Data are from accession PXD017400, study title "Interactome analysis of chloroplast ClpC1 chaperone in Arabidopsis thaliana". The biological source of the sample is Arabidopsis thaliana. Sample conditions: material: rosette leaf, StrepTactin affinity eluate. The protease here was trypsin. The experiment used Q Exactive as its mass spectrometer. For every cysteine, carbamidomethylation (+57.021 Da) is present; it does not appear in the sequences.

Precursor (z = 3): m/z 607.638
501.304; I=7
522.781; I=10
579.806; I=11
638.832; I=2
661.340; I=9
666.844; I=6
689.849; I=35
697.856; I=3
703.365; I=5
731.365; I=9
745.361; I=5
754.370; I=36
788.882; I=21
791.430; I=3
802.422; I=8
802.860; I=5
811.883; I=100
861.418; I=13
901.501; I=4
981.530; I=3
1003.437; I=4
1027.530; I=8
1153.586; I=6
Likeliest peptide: VVDEGYNPS(fo)YGARPLR - 0.35; alternatively another sequence or form - 0.65
Precursor neutral mass: 1819.892 Da
Ions assigned: 522.781 (y9++); 579.806 (y10++ +N); 661.340 (y11++ +Y); 689.849 (y12++ +G); 754.370 (y13++ +E); 811.883 (y14++ +D); 861.418 (y15++ +V); 1027.530 (y9-NH3); 745.361 (y13-H2O++)